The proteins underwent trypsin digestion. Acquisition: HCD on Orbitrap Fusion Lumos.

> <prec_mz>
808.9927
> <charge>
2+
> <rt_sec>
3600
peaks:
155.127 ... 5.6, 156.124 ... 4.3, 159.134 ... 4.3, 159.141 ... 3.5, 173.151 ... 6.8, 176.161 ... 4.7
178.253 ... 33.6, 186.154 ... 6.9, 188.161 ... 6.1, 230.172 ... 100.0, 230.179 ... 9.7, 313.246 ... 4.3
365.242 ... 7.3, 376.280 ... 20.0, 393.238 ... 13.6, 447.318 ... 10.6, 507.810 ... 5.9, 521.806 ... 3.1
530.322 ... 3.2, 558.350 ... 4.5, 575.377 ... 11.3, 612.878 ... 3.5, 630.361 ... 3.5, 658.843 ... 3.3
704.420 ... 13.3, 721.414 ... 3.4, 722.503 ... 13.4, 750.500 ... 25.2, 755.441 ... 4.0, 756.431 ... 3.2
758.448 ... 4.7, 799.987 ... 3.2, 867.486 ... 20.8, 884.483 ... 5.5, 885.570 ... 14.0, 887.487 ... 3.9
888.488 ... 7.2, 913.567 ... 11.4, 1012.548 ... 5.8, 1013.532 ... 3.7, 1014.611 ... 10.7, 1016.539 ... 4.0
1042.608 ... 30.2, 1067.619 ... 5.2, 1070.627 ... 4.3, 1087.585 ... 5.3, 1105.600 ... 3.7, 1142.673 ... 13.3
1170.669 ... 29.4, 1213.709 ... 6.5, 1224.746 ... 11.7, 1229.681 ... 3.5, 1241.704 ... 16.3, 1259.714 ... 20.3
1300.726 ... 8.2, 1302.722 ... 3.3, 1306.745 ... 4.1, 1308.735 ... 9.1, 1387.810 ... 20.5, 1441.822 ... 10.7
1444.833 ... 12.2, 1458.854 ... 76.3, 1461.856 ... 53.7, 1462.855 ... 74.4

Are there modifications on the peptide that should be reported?
Yes; a TMT 6/10/11-plex tag on the N-terminus, a TMT 6/10/11-plex tag on K2 and a TMT 6/10/11-plex tag on K7.

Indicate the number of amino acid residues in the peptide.
7 residues.

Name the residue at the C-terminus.
K (lysine).

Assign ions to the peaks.
y1 at 376.280, y2 at 447.318, y3 at 575.377, y4 at 704.420, y5 at 867.486, y6 at 1224.746, y6^2 at 612.878, b1 at 393.238, b2 at 750.500, b3 at 913.567, b4 at 1042.608, b4^2 at 521.806, b5 at 1170.669, b6 at 1241.704, y3-NH3 at 558.350, a1 at 365.242, a2 at 722.503, a3 at 885.570, a4 at 1014.611, a5 at 1142.673, a6 at 1213.709, precursor-H2O^2 at 799.987, tag ion at 230.172

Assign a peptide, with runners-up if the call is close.
[TMT6plex]-YK[TMT6plex]YEQAK[TMT6plex] (0.99)

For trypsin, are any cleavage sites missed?
1, after K2.

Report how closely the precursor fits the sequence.
Compared with the calculated m/z (808.9844), the error amounts to +10.3 ppm.

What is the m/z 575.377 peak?
m/z 575.377 is identified as y3, representing the last 3 residues (QAK), charge 1+.

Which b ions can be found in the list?
b1, b2, b3, b4, b5 and b6.